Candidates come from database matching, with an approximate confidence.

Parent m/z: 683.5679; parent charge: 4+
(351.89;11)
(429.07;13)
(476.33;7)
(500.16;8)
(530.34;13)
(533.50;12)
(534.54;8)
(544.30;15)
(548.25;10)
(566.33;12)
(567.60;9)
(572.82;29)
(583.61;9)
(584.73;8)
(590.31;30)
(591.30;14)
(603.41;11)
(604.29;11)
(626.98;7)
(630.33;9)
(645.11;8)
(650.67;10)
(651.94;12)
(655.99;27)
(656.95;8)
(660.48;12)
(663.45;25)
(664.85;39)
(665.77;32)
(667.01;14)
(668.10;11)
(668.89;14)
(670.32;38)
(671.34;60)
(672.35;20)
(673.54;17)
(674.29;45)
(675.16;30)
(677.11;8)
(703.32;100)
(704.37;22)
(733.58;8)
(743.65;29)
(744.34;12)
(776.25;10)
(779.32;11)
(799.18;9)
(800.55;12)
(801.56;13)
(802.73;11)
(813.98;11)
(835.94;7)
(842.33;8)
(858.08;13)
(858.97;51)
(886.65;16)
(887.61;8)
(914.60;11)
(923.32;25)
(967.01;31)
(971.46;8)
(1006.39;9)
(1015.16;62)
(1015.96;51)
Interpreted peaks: y(6) 544.30 | y(10)^2 476.33 | y(14)^2 670.32 | y(15)^2 +M(ox) 743.65 | y(20)^2 1015.16 | y(20)^3 677.11 | b(7) 590.31 | b(8) +L 703.32 | b(9) +P 800.55 | b(12)^2 +SED 566.33 | b(7) isotope 591.30 | b(8) isotope 704.37
Candidates, best first: {"AHGPAVGLPSEDDM(ox)GNSEVGHNALGAGR": "90%"}
PTMs: oxidation on M14
Calculated monoisotopic mass: 2730.2416 Da
Explained intensity: 28%
Bonds covered: 8 of 27
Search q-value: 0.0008
Source protein: phosphoglycerate mutase (2,3-diphosphoglycerate-independent) (KP509_03G047400, A0A8T2V3S1)
Protein positions: 66-93
Organism: Ceratopteris richardii

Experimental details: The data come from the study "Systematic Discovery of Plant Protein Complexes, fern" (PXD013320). The sample was taken from Ceratopteris richardii. Proteolysis was carried out with trypsin. Acquisition was done on Orbitrap Fusion. Fragment m/z values are accurate only to about 0.5.